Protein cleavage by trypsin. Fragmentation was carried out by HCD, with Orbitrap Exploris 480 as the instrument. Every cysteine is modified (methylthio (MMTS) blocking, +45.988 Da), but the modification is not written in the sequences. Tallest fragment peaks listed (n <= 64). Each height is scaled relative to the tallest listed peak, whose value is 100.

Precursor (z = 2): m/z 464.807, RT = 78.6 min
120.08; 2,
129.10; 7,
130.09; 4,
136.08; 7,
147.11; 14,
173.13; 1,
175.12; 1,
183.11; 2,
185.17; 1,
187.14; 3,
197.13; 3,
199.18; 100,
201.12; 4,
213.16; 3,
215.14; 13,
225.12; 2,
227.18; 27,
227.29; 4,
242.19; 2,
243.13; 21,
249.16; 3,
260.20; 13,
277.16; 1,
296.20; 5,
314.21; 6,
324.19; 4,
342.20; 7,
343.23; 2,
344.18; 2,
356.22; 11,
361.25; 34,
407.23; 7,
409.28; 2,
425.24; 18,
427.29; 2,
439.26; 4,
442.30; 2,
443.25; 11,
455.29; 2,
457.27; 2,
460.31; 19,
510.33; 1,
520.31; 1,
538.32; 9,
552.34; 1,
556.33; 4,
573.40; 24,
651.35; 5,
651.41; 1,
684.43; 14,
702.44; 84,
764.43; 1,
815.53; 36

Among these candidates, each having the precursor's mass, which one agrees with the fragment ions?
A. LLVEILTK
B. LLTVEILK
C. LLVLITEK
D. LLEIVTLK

Choose D, LLEIVTLK.

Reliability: secure
Assigned peaks: [(147.11, "y(1)"), (260.20, "y(2)"), (361.25, "y(3)"), (460.31, "y(4)"), (573.40, "y(5)"), (702.44, "y(6)"), (815.53, "y(7)"), (227.18, "b(2)"), (356.22, "b(3)"), (129.10, "y(1)-18"), (130.09, "y(1)-17"), (242.19, "y(2)-18"), (343.23, "y(3)-18"), (442.30, "y(4)-18"), (684.43, "y(6)-18"), (651.41, "b(6)-18"), (199.18, "a(2)"), (173.13, "int. VT-28"), (183.11, "int. VT-18"), (185.17, "int. IV-28"), (187.14, "int. TL-28"), (197.13, "int. TL-18"), (201.12, "int. VT"), (213.16, "int. IV"), (215.14, "int. TL"), (225.12, "int. LE-18"), (243.13, "int. LE"), (296.20, "int. IVT-18"), (314.21, "int. IVT"), (324.19, "int. EIV-18"), (342.20, "int. EIV"), (427.29, "int. IVTL"), (443.25, "int. EIVT"), (455.29, "int. LEIV")]